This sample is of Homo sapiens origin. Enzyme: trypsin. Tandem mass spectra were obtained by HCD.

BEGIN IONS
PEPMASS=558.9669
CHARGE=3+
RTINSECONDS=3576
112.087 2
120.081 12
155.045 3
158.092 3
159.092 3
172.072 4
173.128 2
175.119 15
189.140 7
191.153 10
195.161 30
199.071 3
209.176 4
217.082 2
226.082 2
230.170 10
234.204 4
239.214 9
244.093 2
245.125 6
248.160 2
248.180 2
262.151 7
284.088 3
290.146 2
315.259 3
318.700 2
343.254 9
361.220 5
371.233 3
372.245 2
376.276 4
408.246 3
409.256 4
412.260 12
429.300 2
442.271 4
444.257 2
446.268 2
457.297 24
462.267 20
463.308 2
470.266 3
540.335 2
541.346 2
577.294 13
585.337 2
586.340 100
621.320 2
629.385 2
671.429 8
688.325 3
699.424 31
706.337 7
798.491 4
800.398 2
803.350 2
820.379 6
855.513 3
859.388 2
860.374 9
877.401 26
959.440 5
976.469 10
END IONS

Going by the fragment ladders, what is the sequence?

Since the precursor at m/z 558.9669 has charge 3+, its neutral mass is 1673.879 Da.

Starting from water plus a proton (19.018), the y series reads from the C-terminus:
y1 175.119: +156.101 = R
y2 262.151: +87.032 = S
y3 361.220: +99.069 = V
y4 462.267: +101.047 = T
y5 577.294: +115.027 = D
y6 706.337: +129.043 = E
y7 820.379: +114.042 = N
y8 877.401: +57.022 = G
y9 976.469: +99.068 = V
From: last y ion; to: whole peptide (MH+); difference: 698.42 = an unassigned stretch

The b ladder begins at 1.007 (a proton) and is read from the N-terminus:
b1 343.254: +342.247 = L/I with the terminal +229.16
b2 457.297: +114.043 = N
b3 586.340: +129.043 = E
b4 699.424: +113.084 = L/I
b5 798.491: +99.067 = V
b6 855.513: +57.022 = G

The match is [TMT6plex]-LNEIVGNEDTVSR (calculated mass 1673.879 Da). The masses do not tell L from I, so that choice is not read from the ladders.

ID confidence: high
Peak labels: imm. R-NH3 112.09, y1-NH3 158.09, int. GN 172.07, y1 175.12, int. DT-H2O 199.07, int. DT 217.08, int. NE-H2O 226.08, intact tag 230.17, int. NE 244.09, y2-NH3 245.13, y2 262.15, a1 315.26, b1 343.25, y3 361.22, a2 429.30, y4-H2O 444.26, b2 457.30, y4 462.27, y5 577.29, b3 586.34, a4 671.43, y6-H2O 688.33, b4 699.42, y6 706.34, b5 798.49, y7-NH3 803.35, y7 820.38, b6 855.51, y8-H2O 859.39, y8-NH3 860.37, y8 877.40, y9-NH3 959.44, y9 976.47